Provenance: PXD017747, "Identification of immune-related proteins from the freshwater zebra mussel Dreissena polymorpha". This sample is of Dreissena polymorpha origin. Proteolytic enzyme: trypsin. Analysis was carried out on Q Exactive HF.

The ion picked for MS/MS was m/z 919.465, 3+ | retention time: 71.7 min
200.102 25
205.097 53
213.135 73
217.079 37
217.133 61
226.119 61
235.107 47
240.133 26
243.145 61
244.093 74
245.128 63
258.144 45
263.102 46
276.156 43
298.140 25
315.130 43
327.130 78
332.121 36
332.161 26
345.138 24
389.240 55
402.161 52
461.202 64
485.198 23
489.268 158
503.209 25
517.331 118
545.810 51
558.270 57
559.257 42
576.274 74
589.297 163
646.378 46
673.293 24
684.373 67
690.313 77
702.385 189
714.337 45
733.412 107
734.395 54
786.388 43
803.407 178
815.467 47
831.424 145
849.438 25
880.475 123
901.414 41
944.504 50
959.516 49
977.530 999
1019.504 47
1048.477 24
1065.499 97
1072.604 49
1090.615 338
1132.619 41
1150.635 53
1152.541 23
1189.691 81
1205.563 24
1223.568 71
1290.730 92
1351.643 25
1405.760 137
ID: GFNKENIDFSAQDTVLPFSEKLEK, secure
Molecular formula: C124H190N30O41; Calculated mass: 2755.3705 Da; Share of listed intensity explained: 83%; Bonds covered: 18 of 23; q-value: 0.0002; From protein: Uncharacterized protein (DPMN_108189, A0A9D4QKP6); Position in protein: 946-969; Precursor neutral mass: 2755.373 Da
Peak labels:
200.102 25 internal AQ
205.097 53 b2
213.135 73 ?
217.079 37 ?
217.133 61 internal PF-CO
226.119 61 ?
235.107 47 internal FS
240.133 26 ?
243.145 61 internal NK
244.093 74 internal EN
245.128 63 internal PF
258.144 45 y2-H2O
263.102 46 internal DF
276.156 43 y2
298.140 25 ?
315.130 43 internal AQD
327.130 78 internal QDT-H2O
332.121 36 ?
332.161 26 internal PFS
345.138 24 internal QDT
389.240 55 y3
402.161 52 internal SAQD
461.202 64 internal PFSE
485.198 23 ?
489.268 158 y8(2+)
503.209 25 ?
517.331 118 y4
545.810 51 y9(2+)
558.270 57 b5-H2O
559.257 42 b5-NH3
576.274 74 b5
589.297 163 internal PFSEK
646.378 46 y5
673.293 24 b6-NH3
684.373 67 ?
690.313 77 b6
702.385 189 internal PFSEKL
714.337 45 ?
733.412 107 y6
734.395 54 ?
786.388 43 b7-NH3
803.407 178 b7
815.467 47 ?
831.424 145 ?
849.438 25 ?
880.475 123 y7
901.414 41 b8-NH3
944.504 50 ?
959.516 49 y8-H2O
977.530 999 y8
1019.504 47 ?
1048.477 24 b9-NH3
1065.499 97 b9
1072.604 49 y9-H2O
1090.615 338 y9
1132.619 41 ?
1150.635 53 ?
1152.541 23 b10
1189.691 81 y10
1205.563 24 b11-H2O
1223.568 71 b11
1290.730 92 y11
1351.643 25 b12
1405.760 137 y12